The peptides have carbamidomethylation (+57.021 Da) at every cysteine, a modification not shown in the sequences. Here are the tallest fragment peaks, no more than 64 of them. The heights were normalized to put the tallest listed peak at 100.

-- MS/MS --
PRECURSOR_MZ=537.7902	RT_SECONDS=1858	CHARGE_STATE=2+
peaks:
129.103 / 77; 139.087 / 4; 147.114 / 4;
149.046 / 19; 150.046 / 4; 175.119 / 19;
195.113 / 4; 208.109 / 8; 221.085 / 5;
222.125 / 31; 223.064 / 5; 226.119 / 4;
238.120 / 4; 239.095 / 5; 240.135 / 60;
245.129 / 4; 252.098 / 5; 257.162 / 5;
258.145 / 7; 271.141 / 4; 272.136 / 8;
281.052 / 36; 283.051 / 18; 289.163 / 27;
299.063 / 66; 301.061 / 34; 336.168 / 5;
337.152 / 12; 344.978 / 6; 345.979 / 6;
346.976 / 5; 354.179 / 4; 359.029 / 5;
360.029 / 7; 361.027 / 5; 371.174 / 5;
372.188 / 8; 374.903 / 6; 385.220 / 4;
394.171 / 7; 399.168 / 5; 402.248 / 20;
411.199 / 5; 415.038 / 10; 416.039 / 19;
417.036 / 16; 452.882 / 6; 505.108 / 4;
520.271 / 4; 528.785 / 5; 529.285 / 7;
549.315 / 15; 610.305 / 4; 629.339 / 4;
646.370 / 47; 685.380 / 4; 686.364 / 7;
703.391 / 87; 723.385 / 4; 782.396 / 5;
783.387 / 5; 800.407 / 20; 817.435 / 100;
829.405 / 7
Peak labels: {"175.119": "y1 +R", "289.163": "y2 +N", "402.248": "y3 +I", "549.315": "y4 +F", "646.370": "y5 +P", "703.391": "y6 +G", "817.435": "y7 +N", "258.145": "b2 +EK", "372.188": "b3 +N", "272.136": "y2-NH3", "385.220": "y3-NH3", "629.339": "y5-NH3", "686.364": "y6-NH3", "800.407": "y7-NH3", "240.135": "b2-H2O", "354.179": "b3-H2O", "411.199": "b4-H2O", "528.785": "prec-H2O^2+", "245.129": "internal PF", "529.285": "prec-H2O^2+ isotope"}
Putative peptide: EKNGPFINR
Reliability: firm
Chemical formula: C47H75N15O14 | Taxon: Homo sapiens | Precursor neutral mass: 1073.566 Da | Residues the ladder does not order: E1-K2

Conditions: Species sampled: Homo sapiens. The enzyme used for digestion was trypsin. Precursors were fragmented using HCD.